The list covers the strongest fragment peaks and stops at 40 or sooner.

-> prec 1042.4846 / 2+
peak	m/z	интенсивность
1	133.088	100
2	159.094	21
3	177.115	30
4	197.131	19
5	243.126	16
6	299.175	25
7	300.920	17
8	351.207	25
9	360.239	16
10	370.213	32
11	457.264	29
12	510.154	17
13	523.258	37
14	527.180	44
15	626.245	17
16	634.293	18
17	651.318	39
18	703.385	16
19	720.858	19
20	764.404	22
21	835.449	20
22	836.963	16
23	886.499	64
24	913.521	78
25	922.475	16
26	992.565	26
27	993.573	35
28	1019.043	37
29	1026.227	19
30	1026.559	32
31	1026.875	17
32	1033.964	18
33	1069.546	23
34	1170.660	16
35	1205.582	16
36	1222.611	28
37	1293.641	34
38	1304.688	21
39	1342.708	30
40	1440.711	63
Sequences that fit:
1. ENGEDVFAH(ox)FSAIQGDGFK | 40%
Peak identities: 299.175 [int IQG]; 351.207 [y3+]; 370.213 [int AIQG]; 523.258 [y5+]; 527.180 [b5-H2O+]; 626.245 [b6-H2O+]; 634.293 [y6-NH3+]; 651.318 [y6+]; 720.858 [y13++]; 764.404 [y7+]; 835.449 [y8+]; 922.475 [y9+]; 1033.964 [prec-NH3++]; 1069.546 [y10+]; 1205.582 [y11-NH3+]; 1222.611 [y11+]; 1293.641 [y12+]; 1440.711 [y13+]

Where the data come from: The sample: material: bacterial cells; medium: meat simulation medium; time: exponential growth phase. Protease: trypsin. Precursors were fragmented using HCD; instrument: Q Exactive HF-X.